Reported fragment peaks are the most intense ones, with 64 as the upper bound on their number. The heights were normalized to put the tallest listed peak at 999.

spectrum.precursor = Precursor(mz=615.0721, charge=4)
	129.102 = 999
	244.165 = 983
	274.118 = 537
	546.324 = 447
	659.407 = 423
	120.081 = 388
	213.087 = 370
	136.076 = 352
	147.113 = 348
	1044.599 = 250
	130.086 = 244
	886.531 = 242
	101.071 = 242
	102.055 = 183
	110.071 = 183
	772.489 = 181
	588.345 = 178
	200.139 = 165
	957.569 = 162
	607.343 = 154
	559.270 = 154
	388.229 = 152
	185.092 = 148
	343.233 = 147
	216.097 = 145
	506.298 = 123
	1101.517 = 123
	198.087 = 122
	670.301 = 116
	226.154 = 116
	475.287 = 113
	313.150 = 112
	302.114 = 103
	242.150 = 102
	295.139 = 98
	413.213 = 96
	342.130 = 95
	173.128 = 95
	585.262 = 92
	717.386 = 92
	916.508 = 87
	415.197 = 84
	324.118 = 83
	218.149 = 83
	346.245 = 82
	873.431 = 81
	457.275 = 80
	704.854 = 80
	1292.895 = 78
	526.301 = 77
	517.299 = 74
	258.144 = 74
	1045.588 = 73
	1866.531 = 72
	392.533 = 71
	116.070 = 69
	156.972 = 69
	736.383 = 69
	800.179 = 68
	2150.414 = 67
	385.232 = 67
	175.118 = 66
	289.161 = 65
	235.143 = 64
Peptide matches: {"N(-17.03)GFIQSLKDDPSQSANLLAEAKK": "likely, 65%"}
Neutral mass: 2456.259 Da
Assignments: y1-H2O+ (129.10) | a3+ (274.12) | y5+ (546.32) | y6+ (659.41) | F immonium (120.08) | y1+ (147.11) | y10+ (1044.60) | y1-NH3+ (130.09) | y8+ (886.53) | Q immonium (101.07) | E immonium (102.06) | y7+ (772.49) | y9+ (957.57) | b10+ (1101.52) | y4+ (475.29) | internal-PSQ (313.15) | b3+ (302.11) | internal-PSQ-H2O (295.14) | internal-PSQSAN (585.26) | b4+ (415.20) | y3+ (346.25) | y4-H2O+ (457.28) | y14++ (736.38)

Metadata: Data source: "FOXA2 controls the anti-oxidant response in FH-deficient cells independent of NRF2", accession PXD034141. The biological material was derived from Mus musculus. Sample conditions: strain: Fh1fl/fl cell line; material: cells; genotype: wild type (Fh1 floxed); treatment: normal IgG pull-down; time: 48 hours culture; extract: RIME immunoprecipitation, on-bead tryptic digest. The proteins had been digested by trypsin. MS2 spectra: HCD, acquired on Q Exactive HF.